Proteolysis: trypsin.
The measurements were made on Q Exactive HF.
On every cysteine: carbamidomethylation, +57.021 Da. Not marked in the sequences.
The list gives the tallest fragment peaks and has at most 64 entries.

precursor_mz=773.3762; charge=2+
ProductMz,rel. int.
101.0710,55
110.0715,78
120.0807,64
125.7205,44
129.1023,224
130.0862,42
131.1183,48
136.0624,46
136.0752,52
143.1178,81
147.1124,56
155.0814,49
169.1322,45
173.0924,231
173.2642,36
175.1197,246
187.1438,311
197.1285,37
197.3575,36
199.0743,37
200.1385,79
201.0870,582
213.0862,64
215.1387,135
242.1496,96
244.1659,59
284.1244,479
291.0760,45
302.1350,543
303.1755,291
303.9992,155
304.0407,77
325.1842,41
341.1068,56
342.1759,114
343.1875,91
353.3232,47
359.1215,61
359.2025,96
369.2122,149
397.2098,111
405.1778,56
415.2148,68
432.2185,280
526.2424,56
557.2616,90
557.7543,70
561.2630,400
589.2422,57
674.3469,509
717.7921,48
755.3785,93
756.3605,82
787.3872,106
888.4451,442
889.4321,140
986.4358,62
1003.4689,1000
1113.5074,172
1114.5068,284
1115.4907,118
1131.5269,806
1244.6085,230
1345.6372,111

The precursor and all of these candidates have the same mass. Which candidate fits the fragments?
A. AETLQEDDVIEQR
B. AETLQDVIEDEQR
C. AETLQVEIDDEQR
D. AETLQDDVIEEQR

Pick D, AETLQDDVIEEQR. b and y ion matches: 11 for A, 12 for B, 11 for C and 14 for D.

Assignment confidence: confident, 99%
Matched peaks: 101.0710 (imm(Q)) | 173.0924 (a2) | 175.1197 (y1) | 187.1438 (internal-TL-28) | 197.1285 (internal-TL-18) | 201.0870 (b2) | 215.1387 (internal-TL) | 242.1496 (internal-LQ) | 284.1244 (b3-18) | 302.1350 (b3) | 303.1755 (y2) | 359.1215 (internal-QDD) | 397.2098 (b4-18) | 415.2148 (b4) | 432.2185 (y3) | 526.2424 (b5-17) | 557.2616 (y9-18^2) | 557.7543 (y9-17^2) | 561.2630 (y4) | 674.3469 (y5) | 888.4451 (y7) | 986.4358 (y8-17) | 1003.4689 (y8) | 1113.5074 (y9-18) | 1114.5068 (b10) | 1131.5269 (y9) | 1244.6085 (y10) | 1345.6372 (y11)